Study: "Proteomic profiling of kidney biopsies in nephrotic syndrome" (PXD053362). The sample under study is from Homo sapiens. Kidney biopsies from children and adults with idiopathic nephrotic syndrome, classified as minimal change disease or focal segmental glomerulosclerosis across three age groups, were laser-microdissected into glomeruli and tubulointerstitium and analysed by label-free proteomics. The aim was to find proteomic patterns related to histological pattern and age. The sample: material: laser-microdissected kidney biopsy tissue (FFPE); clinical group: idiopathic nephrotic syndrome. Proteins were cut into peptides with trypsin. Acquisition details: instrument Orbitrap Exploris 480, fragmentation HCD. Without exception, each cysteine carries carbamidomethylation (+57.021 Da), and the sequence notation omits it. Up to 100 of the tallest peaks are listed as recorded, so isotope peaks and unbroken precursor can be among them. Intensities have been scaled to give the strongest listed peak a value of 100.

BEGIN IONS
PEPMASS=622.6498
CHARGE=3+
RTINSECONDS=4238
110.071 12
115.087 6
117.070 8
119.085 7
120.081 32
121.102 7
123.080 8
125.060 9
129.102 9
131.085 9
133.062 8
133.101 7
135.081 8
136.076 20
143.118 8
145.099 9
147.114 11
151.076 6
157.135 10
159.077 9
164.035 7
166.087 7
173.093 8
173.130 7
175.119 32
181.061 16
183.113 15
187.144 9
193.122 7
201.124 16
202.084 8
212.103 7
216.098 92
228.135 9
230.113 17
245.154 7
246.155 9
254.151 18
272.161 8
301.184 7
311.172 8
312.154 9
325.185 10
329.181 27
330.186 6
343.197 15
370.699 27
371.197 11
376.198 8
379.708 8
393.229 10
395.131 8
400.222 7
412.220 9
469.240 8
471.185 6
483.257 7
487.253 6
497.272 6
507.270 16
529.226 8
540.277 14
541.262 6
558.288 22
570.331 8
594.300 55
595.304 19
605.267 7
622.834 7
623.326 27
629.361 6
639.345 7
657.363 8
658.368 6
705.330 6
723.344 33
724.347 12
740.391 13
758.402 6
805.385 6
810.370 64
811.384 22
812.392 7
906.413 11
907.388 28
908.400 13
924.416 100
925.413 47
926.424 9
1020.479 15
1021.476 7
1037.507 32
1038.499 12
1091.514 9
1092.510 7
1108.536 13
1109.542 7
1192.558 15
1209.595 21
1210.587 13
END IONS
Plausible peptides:
#1 SQLSAAVTALNSESNFAR (confidence 99%)
Mods: none | Chemical formula: C78H128N24O29 | Monoisotopic mass: 1864.9279 Da | Precursor mass error: -0.2 ppm | Backbone bonds with an ion: 15 of 17 | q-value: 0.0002 | Protein's organism: Homo sapiens | Termini: one end was not made by the enzyme
Fragment matches: 175.119 -> y1 | 246.155 -> y2 | 393.229 -> y3 | 507.270 -> y4 | 594.300 -> y5 | 723.344 -> y6 | 810.370 -> y7 | 924.416 -> y8 | 1037.507 -> y9 | 1108.536 -> y10 | 1209.595 -> y11 | 216.098 -> b2 | 329.181 -> b3 | 487.253 -> b5 | 558.288 -> b6 | 657.363 -> b7 | 758.402 -> b8 | 376.198 -> y3-NH3 | 705.330 -> y6-H2O | 906.413 -> y8-H2O | 907.388 -> y8-NH3 | 1020.479 -> y9-NH3 | 1091.514 -> y10-NH3 | 1192.558 -> y11-NH3 | 311.172 -> b3-H2O | 312.154 -> b3-NH3 | 469.240 -> b5-H2O | 540.277 -> b6-H2O | 541.262 -> b6-NH3 | 639.345 -> b7-H2O | 740.391 -> b8-H2O | 301.184 -> a3 | 629.361 -> a7 | 145.099 -> int. TA-CO | 159.077 -> int. SA | 173.093 -> int. TA | 173.130 -> int. LS-CO | 183.113 -> int. LS-H2O | 201.124 -> int. LS | 202.084 -> int. NS | 212.103 -> int. SAA-H2O | 228.135 -> int. LN | 230.113 -> int. SAA | 254.151 -> int. LSA-H2O | 272.161 -> int. LSA | 343.197 -> int. LSAA | 400.222 -> int. QLSA | 120.081 -> immonium F | 330.186 -> b3 13C | 595.304 -> y5 13C | 658.368 -> b7 13C | 724.347 -> y6 13C | 925.413 -> y8 13C | 926.424 -> y8 13C2 | 1021.476 -> y9-NH3 13C | 1092.510 -> y10-NH3 13C | 1109.542 -> y10 13C